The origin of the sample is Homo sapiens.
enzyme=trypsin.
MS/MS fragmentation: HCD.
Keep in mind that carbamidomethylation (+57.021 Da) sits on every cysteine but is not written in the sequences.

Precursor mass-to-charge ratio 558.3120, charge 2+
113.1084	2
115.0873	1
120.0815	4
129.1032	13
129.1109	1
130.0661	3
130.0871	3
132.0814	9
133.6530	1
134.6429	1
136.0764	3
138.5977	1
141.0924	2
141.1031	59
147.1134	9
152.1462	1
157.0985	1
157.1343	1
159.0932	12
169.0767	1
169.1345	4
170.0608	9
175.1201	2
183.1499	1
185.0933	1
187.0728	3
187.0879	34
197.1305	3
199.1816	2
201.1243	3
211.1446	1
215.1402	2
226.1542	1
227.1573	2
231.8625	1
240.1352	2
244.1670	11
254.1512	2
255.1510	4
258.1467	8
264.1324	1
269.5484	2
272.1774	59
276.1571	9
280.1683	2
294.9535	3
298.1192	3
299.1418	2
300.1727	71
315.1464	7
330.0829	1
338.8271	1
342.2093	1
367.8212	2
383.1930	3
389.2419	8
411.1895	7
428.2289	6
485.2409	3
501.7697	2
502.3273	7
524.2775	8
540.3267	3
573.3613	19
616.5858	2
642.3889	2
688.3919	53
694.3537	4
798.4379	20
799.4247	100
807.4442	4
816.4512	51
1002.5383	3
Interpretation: LWQN[+0.9840]ALLEK
Match confidence: confident
Modified residues: deamidation on N4
Monoisotopic mass: 1114.6023 Da
Explained intensity: 67%
Residues whose order the peaks leave open: none
Annotated peaks: 129.1032 y1-H2O, 130.0871 y1-NH3, 147.1134 y1, 159.0932 imm. W, 187.0728 internal-N[+0.9840]A, 258.1467 y2-H2O, 272.1774 a2, 276.1571 y2, 300.1727 b2, 315.1464 internal-WQ, 389.2419 y3, 428.2289 b3, 501.7697 y8++, 502.3273 y4, 573.3613 y5, 688.3919 y6, 798.4379 y7-H2O, 799.4247 y7-NH3, 816.4512 y7, 1002.5383 y8